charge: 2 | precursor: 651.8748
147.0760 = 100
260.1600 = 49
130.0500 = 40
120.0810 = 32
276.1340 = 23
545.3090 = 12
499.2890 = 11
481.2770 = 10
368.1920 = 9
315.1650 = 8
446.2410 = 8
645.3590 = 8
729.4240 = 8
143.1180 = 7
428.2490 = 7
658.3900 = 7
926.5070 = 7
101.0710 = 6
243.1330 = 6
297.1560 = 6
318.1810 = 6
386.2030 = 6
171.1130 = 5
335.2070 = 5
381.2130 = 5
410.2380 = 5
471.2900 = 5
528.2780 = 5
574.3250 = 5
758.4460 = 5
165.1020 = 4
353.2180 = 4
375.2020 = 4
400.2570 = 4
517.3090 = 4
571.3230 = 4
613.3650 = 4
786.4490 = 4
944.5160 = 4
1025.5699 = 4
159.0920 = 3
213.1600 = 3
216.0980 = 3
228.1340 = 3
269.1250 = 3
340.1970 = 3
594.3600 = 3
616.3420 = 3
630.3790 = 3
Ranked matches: {"GLFQVLAGGTVLQ": 0.99}
Elemental formula: C60H99N15O17; Calculated mass: 1301.7343 Da; Error: +0.5 ppm; Intensity explained: 80%; Bonds covered: 10 of 12; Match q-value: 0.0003; From protein: Complement C1q subcomponent subunit A (C1qa, P98086); Taxon: Mus musculus; Order taken from the database: G1-L2, G9-T10
Fragment matches: imm Q (101.0710) | imm F (120.0810) | y1-NH3 (130.0500) | a2 (143.1180) | y1 (147.0760) | b2 (171.1130) | int(VL) (213.1600) | int(GGT) (216.0980) | int(QV) (228.1340) | y2-NH3 (243.1330) | y2 (260.1600) | int(FQ) (276.1340) | int(GGTV) (315.1650) | b3 (318.1810) | int(FQV) (375.2020) | b4 (446.2410) | y5-H2O (499.2890) | a5 (517.3090) | b5-NH3 (528.2780) | b5 (545.3090) | y6 (574.3250) | y7 (645.3590) | b6 (658.3900) | b7 (729.4240) | y8 (758.4460) | b8 (786.4490) | b10-H2O (926.5070) | b10 (944.5160) | b11-H2O (1025.5699)

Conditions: The material is from Mus musculus. Sample conditions: material: brain. The peptides result from digestion with trypsin. The spectra were recorded on Q Exactive.